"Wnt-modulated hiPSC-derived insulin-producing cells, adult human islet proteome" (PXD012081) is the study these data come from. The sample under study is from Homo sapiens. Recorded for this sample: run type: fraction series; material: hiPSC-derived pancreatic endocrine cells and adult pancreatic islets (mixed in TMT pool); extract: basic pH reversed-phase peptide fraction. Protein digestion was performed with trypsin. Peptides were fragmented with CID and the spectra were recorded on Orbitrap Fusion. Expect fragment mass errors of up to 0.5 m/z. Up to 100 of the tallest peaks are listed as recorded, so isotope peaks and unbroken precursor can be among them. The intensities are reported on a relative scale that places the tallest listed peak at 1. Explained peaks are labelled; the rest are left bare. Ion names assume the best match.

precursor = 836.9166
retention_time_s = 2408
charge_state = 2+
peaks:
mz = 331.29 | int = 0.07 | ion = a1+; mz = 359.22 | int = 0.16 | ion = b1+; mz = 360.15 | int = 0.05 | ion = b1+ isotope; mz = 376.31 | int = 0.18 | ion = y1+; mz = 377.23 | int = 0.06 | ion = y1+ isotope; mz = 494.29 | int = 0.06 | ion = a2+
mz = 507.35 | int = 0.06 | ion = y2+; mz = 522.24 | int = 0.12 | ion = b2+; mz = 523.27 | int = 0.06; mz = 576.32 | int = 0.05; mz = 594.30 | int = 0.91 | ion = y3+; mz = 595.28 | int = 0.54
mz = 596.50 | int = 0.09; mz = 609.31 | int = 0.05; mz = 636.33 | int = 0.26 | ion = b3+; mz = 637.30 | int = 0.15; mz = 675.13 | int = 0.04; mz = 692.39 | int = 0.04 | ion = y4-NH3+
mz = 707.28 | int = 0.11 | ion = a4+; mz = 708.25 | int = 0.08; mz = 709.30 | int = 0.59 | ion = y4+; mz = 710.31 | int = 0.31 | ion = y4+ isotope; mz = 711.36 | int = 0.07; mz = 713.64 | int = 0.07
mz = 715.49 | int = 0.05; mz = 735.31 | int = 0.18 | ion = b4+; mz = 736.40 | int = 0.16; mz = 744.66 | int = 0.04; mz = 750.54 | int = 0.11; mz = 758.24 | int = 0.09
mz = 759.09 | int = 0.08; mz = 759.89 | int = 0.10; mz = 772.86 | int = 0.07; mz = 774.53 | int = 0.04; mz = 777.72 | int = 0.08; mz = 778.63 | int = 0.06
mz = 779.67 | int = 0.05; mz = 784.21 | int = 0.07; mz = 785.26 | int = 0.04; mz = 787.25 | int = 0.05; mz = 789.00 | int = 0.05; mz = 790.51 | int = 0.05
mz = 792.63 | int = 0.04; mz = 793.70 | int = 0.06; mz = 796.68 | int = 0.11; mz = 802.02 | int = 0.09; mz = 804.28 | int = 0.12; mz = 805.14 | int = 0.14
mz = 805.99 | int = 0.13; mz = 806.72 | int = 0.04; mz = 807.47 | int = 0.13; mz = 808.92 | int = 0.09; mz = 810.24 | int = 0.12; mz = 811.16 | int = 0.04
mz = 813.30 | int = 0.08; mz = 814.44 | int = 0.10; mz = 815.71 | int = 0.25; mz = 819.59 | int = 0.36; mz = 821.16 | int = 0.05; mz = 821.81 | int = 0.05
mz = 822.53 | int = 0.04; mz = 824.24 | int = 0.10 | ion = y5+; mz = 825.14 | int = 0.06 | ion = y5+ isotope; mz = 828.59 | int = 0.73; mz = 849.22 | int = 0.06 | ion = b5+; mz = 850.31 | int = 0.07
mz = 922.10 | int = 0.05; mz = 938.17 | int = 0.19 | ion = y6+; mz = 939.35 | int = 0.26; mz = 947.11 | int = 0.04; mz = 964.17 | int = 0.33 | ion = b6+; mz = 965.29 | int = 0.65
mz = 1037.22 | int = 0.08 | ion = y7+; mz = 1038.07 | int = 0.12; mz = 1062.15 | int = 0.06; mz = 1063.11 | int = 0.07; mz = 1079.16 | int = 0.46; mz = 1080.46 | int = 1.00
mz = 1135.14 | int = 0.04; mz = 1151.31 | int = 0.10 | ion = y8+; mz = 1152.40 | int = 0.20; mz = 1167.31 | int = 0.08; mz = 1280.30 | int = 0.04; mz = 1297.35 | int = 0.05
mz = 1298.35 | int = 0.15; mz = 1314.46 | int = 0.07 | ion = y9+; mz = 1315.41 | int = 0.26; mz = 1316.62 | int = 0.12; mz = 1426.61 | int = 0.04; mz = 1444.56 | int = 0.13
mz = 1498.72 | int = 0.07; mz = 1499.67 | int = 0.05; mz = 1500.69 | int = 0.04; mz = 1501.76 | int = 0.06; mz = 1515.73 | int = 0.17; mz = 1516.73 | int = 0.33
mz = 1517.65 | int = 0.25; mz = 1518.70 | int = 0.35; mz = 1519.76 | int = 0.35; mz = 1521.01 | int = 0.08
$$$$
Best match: [TMT6plex]-EYNVNDDSMK[TMT6plex] (99%)
Modifications: a TMT 6/10/11-plex tag on the N-terminus and a TMT 6/10/11-plex tag on K10
Molecular formula: C65[13C]8H115N15[15N]2O25S
Share of listed intensity explained: 28%
Protein match: Helicase-like transcription factor (HLTF, Q14527)
Taxon: Homo sapiens
Order not shown by the fragments: none